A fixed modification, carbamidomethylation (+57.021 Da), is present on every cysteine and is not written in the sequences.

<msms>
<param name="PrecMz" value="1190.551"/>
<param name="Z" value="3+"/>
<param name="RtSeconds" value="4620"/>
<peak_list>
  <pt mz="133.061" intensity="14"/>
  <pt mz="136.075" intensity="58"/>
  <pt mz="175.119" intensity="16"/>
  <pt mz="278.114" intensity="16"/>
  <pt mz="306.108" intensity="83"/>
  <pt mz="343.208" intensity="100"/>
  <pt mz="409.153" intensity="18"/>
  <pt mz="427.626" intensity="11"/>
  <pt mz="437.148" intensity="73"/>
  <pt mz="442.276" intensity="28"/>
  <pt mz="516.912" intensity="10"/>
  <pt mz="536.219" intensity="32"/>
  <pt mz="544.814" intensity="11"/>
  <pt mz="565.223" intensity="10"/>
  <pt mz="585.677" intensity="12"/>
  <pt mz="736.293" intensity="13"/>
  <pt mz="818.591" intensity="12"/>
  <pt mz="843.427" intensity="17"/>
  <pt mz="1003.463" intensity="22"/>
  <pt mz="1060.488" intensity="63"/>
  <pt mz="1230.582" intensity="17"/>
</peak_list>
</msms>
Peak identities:
175.119,y1 +R
343.208,y3 +PA
442.276,y4 +V
843.427,y8
1003.463,y9 +C
1060.488,y10 +G
1230.582,y12 +AV
306.108,b2 +[+27.9949]-NY
437.148,b3 +M
536.219,b4 +V
278.114,a2
409.153,a3
136.075,Y immonium
First choice: [+27.9949]-NYMVQTEDQYSFIHEALLEAVGCGNTEVPAR, 0.40
Observed mass: 3568.631 Da

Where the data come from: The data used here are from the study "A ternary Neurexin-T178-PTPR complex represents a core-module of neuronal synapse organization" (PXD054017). Species in the dataset: Mus musculus and Rattus norvegicus. Conditions of this sample: genotype: T178B knockdown (shRNA); treatment: affinity purification with anti-PTPRS; method: Q Exactive HF-X, HCD top25. Proteins were cut into peptides with trypsin.